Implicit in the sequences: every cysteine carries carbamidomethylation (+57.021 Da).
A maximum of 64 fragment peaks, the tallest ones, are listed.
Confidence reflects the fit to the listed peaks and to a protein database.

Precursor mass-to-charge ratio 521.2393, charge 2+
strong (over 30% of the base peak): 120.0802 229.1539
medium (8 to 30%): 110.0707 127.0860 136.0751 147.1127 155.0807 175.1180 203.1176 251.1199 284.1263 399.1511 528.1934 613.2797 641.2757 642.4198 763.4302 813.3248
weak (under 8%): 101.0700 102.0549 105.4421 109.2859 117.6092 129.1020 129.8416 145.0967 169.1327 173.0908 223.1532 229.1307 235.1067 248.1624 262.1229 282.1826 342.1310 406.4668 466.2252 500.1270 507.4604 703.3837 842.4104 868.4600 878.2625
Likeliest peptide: GPEDEIGDPL (high)
Molecular formula: C44H68N10O19
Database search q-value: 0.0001
Source protein: Prolow-density lipoprotein receptor-related protein 1 (LRP1, Q07954)
Location: 4534-4543
Taxon: Homo sapiens
Precursor neutral mass: 1040.464 Da
Peptide ends: one end was not made by the enzyme
Assigned peaks: 102.05 imm. E, 127.09 a2, 155.08 b2, 229.15 y2, 284.13 b3, 342.13 internal-PED, 399.15 b4, 528.19 b5, 613.28 a6, 641.28 b6, 813.32 b8

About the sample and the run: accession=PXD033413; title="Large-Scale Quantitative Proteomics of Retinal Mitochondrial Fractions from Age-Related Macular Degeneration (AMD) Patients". The sample analysed here came from Homo sapiens. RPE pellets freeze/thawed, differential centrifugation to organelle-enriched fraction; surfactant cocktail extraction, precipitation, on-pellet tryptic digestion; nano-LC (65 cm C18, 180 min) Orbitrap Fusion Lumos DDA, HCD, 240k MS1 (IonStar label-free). Experimental condition: material: retinal pigment epithelium, organelle-enriched fraction; clinical group: no AMD (Minnesota Grading System stage 1). The proteins had been digested by trypsin. For these measurements the instrument was Orbitrap Fusion Lumos.